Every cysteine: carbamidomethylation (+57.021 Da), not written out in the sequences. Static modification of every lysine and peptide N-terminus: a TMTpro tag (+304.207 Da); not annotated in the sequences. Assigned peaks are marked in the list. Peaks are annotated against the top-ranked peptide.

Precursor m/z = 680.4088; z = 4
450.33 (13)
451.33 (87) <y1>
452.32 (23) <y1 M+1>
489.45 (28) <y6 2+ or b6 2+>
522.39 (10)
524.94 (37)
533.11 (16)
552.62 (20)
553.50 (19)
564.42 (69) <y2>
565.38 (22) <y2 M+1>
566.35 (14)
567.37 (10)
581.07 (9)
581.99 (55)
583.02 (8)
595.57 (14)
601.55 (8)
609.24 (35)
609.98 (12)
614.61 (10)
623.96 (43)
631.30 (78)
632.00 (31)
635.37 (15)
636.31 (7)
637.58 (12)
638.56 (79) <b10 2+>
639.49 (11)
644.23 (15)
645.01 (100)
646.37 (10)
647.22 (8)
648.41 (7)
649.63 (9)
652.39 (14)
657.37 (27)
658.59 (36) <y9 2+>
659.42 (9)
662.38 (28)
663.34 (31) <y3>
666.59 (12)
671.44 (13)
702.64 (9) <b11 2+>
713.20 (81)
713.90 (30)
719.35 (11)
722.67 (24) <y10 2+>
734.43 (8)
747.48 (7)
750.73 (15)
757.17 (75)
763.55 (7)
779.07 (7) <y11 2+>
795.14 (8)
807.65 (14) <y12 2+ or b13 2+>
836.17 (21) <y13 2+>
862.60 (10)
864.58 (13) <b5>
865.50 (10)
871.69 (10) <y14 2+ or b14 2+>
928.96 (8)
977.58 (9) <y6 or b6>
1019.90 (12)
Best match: MISDLIAGGIQPLQNLSVLK (near certain)
Formula: C110[13C]14H214N26[15N]4O34S
Theoretical neutral mass: 2717.6011 Da
Backbone bonds with an ion: 8 of 19
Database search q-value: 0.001
Protein's organism: Homo sapiens
Order not fixed by the main ion series: M1-L5, I6-A7, P12-S17

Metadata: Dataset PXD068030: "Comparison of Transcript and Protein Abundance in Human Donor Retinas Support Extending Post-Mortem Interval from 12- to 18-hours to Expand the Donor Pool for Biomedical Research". The specimen is from Homo sapiens. Recorded for this sample: material: retina (macular punch inferior to fovea); mixed in multiplex: post-mortem interval 12 h and 18 h, 7 donors; fraction: high pH fraction 40% acetonitrile. The digest was prepared with trypsin. Fragment spectra were generated by CID and measured on Orbitrap Eclipse. Low-resolution MS/MS; allow 0.5 m/z on fragment masses.